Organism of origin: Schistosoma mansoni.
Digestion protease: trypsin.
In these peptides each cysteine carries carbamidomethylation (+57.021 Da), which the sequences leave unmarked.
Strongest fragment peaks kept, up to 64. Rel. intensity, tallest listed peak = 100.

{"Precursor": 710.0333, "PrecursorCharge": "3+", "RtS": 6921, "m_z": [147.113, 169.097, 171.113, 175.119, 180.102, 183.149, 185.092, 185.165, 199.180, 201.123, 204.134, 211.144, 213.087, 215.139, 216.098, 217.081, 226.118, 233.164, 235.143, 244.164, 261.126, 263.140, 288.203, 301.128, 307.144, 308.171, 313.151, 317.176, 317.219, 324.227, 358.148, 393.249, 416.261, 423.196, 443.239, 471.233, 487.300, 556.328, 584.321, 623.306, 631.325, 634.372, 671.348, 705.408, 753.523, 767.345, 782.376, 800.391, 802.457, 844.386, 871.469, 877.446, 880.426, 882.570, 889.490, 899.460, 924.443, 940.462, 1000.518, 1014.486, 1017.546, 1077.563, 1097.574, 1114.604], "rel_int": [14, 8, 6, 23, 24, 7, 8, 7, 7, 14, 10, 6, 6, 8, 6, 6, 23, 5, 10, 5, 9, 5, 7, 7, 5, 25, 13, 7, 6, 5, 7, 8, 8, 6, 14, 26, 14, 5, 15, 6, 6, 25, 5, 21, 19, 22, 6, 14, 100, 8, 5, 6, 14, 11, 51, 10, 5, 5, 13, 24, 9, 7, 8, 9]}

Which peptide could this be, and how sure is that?
1. IGHYISEVDPQSPAFAAGLR, probability 0.99

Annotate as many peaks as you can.
y1 +R 175.119; y2 +L 288.203; y4 +AG 416.261; y5 +A 487.300; y6 +F 634.372; y7 +A 705.408; y8 +P 802.457; y9 +S 889.490; y10 +Q 1017.546; y11 +P 1114.604; b2 +IG 171.113; b3 +H 308.171; b4 +Y 471.233; b5 +I 584.321; b6 +S 671.348; b7 +E 800.391; b8 +V 899.460; b9 +D 1014.486; y9-H2O 871.469; y10-NH3 1000.518; y11-NH3 1097.574; b7-H2O 782.376; a4 443.239; a5 556.328; int PA 169.097; int SP 185.092; int IS 201.123; int DP 213.087; int QS 216.098; int SE 217.081; int PQ 226.118; int HY 301.128; int PQS 313.151; int GHY 358.148

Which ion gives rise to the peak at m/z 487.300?
Identity of m/z 487.300: y5 - the last 5 residues (AAGLR), charge 1+.

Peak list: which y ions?
y1, y2, y4, y5, y6, y7, y8, y9, y10 and y11.

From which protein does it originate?
Putative pdz domain containing protein (G4VC85), residues 32 to 51.

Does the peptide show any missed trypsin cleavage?
Count: 0.